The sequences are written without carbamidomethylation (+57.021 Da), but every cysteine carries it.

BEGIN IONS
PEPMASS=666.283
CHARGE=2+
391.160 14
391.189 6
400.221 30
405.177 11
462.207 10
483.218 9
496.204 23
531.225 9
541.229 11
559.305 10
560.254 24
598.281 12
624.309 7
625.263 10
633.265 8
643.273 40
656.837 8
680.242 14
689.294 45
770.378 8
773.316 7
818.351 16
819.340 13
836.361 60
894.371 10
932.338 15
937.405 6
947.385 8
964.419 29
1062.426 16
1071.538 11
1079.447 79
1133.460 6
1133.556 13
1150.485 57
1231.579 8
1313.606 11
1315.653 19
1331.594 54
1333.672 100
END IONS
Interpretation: GQK[+86.0368]CEFQDAY, 90%
Modifications: hydroxyisobutyrylation on K3 | Formula: C57H82N14O21S | Explained intensity: 59% | Bond coverage: 7 of 9 | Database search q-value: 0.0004 | Protein's organism: Mus musculus | Termini: one end was not made by the enzyme | Residues whose order the peaks leave open: G1-K3
Peak assignments:
1079.447: b(8)
836.361: b(6)
1150.485: b(9)
689.294: b(5)
643.273: y(5)
400.221: b(3)
964.419: b(7)
560.254: b(4)
496.204: y(4)
1062.426: b(8)-NH3
818.351: b(6)-H2O
932.338: y(7)
391.160: int. FQD
819.340: b(6)-NH3
405.177: int. EFQ
625.263: y(5)-H2O
531.225: b(8)-H2O++
947.385: b(7)-NH3
1133.460: b(9)-NH3

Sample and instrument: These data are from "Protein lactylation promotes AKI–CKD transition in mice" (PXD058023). The sample was obtained from Mus musculus. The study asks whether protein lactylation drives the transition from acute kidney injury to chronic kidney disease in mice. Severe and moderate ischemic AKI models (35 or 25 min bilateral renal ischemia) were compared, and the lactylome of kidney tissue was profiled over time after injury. Recorded for this sample: material: kidney. Protease: trypsin. Spectrometer: timsTOF Pro. Processing: isotope clusters collapsed and converted to charge 1; other peaks left as measured.